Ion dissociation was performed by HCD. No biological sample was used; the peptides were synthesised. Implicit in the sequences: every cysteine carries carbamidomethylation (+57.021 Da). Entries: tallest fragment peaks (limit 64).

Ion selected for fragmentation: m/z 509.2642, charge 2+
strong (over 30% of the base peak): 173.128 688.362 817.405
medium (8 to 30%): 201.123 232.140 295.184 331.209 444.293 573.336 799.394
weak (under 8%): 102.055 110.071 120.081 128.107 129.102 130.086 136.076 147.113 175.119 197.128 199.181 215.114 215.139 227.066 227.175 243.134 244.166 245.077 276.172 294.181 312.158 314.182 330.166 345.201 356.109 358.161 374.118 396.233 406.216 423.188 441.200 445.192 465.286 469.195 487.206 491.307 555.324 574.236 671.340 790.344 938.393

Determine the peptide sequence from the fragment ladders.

The precursor has m/z 509.2642 and charge 2+, which gives a neutral mass of 1016.514 Da.

y ions read from the C-terminal end; the starting point is water plus a proton (19.018):
y1 175.119: +156.101 = R
y2 232.140: +57.021 = G
y3 331.209: +99.069 = V
y4 444.293: +113.084 = L/I
y5 573.336: +129.043 = E
y6 688.362: +115.026 = D
y7 817.405: +129.043 = E
Remaining mass between the last y ion and MH+: 200.12 = a gap that may be L/I + S, or T + V (this step gives no order)

b ladder, starting at 1.007 for a proton, read from the N-terminus:
b2 201.123: +200.116 = a gap that may be L/I + S, or T + V (this step gives no order)
b3 330.166: +129.043 = E
b4 445.192: +115.026 = D
b5 574.236: +129.044 = E

Together the steps give <200.116>EDELVGR, with each open stretch written as its mass. Read L as L or I.

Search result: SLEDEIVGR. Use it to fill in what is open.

- SL: calculated 200.116, observed 200.116
Whole peptide: calculated 1016.514 Da, measured 1016.514.

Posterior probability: 0.99
Interpreted peaks: 102.055 E immonium, 173.128 a2, 175.119 y1, 201.123 b2, 215.114 y2-NH3, 215.139 LE-CO internal, 227.066 ED-H2O internal, 232.140 y2, 243.134 LE internal, 245.077 ED internal, 312.158 b3-H2O, 314.182 y3-NH3, 330.166 b3, 331.209 y3, 356.109 EDE-H2O internal, 358.161 LED internal, 374.118 EDE internal, 444.293 y4, 445.192 b4, 487.206 LEDE internal, 555.324 y5-H2O, 573.336 y5, 574.236 b5, 671.340 y6-NH3, 688.362 y6, 799.394 y7-H2O, 817.405 y7